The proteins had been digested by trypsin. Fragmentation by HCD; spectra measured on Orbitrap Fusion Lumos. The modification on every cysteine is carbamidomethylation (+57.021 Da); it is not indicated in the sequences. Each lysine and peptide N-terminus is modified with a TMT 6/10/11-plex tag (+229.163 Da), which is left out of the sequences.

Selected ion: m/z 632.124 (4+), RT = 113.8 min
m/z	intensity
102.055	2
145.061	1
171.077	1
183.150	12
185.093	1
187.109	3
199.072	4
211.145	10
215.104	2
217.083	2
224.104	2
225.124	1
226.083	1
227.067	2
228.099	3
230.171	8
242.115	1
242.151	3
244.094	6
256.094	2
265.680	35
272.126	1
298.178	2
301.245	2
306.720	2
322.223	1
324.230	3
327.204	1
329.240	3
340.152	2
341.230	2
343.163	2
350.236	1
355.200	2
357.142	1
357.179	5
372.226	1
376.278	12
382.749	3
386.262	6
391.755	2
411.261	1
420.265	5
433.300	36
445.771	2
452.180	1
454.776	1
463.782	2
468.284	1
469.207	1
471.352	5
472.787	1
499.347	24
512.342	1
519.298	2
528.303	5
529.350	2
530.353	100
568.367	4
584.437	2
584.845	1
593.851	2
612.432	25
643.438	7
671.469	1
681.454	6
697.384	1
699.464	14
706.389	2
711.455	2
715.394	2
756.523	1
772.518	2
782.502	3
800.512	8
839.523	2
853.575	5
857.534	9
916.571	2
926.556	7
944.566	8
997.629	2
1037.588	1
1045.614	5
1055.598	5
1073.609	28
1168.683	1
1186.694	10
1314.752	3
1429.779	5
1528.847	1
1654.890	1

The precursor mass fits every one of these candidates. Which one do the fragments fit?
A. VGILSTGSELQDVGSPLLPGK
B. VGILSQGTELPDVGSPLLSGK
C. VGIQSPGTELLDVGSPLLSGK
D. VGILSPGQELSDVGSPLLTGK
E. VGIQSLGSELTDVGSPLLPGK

It is A, VGILSTGSELQDVGSPLLPGK.

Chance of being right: 99%
Ion assignments:
102.055  immonium E
145.061  int(GS)
183.150  int(PL-CO)
185.093  int(SP)
187.109  int(DV-CO)
199.072  int(SE-H2O)
211.145  int(PL)
215.104  int(DV)
217.083  int(SE)
224.104  int(GSP-H2O)
230.171  cleaved tag
242.115  int(GSP)
242.151  int(LQ)
244.094  int(QD)
265.680  y3++
272.126  int(DVG)
298.178  int(SPL)
301.245  a1
322.223  y4++
324.230  int(PLL)
329.240  b1
343.163  int(QDV)
355.200  int(GSPL)
357.179  int(LQD)
376.278  y1
386.262  b2
411.261  int(SPLL)
433.300  y2
471.352  a3
499.347  b3
512.342  y3-H2O
530.353  y3
584.437  a4
612.432  b4
643.438  y4
671.469  a5
681.454  b5-H2O
699.464  b5
756.523  y5
772.518  a6
782.502  b6-H2O
800.512  b6
839.523  b7-H2O
853.575  y6
857.534  b7
916.571  a8
926.556  b8-H2O
944.566  b8
997.629  y8
1045.614  a9
1055.598  b9-H2O
1073.609  b9
1168.683  b10-H2O
1186.694  b10
1314.752  b11
1429.779  b12
1528.847  b13
1654.890  b15-H2O